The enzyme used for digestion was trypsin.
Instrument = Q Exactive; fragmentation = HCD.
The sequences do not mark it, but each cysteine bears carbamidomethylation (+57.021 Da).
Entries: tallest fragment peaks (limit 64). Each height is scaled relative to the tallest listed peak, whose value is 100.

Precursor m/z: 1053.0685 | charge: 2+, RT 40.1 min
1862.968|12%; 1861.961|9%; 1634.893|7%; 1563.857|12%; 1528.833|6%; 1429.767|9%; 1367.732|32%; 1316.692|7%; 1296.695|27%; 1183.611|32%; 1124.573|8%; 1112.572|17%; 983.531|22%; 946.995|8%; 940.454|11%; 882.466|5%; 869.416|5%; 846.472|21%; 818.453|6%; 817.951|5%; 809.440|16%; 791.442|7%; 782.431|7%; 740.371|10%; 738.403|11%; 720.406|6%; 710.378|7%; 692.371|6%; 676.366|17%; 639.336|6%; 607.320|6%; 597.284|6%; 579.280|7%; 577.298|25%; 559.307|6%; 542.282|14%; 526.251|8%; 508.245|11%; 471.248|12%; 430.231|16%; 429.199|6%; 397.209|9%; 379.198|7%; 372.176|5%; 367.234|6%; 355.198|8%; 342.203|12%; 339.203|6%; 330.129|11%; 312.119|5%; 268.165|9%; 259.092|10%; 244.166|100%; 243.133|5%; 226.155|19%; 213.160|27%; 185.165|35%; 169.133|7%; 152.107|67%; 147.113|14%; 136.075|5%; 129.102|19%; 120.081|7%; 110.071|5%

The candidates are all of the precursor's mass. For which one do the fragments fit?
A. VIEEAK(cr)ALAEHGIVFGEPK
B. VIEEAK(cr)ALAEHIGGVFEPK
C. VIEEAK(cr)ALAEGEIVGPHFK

VIEEAK(cr)ALAEHGIVFGEPK, labeled A.

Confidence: 99%
Interpreted peaks: imm. H (110.071); imm. F (120.081); y1-H2O (129.102); y1 (147.113); a2 (185.165); b2 (213.160); y2-H2O (226.155); IE internal (243.133); y2 (244.166); EE internal (259.092); AK(cr) internal (268.165); EEA-H2O internal (312.119); EEA internal (330.129); AK(cr)A internal (339.203); b3 (342.203); y3-H2O (355.198); IEE internal (372.176); EAK(cr)-H2O internal (379.198); EAK(cr) internal (397.209); y4 (430.231); b4 (471.248); EEAK(cr) internal (526.251); b5 (542.282); y5 (577.298); y6 (676.366); b6 (738.403); y14^2+ (782.431); b7 (809.440); y15^2+ (817.951); y15^2+ isotope (818.453); y8 (846.472); y16^2+ (882.466); y17^2+ (946.995); y9 (983.531); y10 (1112.572); y11 (1183.611); y12 (1296.695); b12 (1316.692); y13 (1367.732); b13 (1429.767); b14 (1528.833); y14 (1563.857); y15 (1634.893); b17 (1861.961); b17 isotope (1862.968)